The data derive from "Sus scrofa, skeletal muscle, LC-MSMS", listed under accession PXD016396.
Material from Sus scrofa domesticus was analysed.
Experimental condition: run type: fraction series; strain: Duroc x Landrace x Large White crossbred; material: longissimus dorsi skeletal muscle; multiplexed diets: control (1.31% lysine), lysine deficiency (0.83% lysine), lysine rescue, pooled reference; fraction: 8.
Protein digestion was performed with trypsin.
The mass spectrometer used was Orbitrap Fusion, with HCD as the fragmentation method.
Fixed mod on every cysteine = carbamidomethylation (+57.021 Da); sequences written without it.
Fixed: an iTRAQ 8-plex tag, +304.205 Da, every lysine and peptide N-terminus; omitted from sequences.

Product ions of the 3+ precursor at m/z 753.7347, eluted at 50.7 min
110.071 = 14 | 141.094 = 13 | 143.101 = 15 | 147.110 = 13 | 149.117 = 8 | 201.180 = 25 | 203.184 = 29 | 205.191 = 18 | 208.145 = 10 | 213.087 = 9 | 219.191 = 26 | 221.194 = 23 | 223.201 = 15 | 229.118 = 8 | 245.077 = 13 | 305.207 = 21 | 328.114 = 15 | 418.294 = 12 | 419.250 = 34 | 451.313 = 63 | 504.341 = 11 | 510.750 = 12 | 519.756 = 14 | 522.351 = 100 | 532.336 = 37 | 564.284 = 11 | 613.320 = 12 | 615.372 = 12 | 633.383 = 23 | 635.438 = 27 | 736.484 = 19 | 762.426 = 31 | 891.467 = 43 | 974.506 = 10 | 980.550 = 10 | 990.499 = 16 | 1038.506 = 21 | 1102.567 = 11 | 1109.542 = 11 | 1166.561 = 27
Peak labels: 451.313: y1 +K; 522.351: y2 +A; 635.438: y3 +I; 736.484: y4 +T; 980.550: y6 +DE; 419.250: b1 +N; 532.336: b2 +L; 633.383: b3 +T; 762.426: b4 +E; 891.467: b5 +E; 1038.506: b6 +M(ox); 1109.542: b7 +A; 1166.561: b8 +G; 615.372: b3-H2O; 974.506: b6-CH4SO; 1102.567: b8-CH4SO; 504.341: a2; 229.118: internal-LD; 245.077: internal-DE
Proposed peptides:
  NLTEEM(ox)AGLDETIAK 99%
Mods: oxidation on M6 | Formula: C82[13C]14H163N23[15N]2O34S | Theoretical neutral mass: 2258.1925 Da | Matched intensity: 61% | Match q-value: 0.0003 | Measured neutral mass: 2258.182 Da | Order not fixed by the main ion series: D10-E11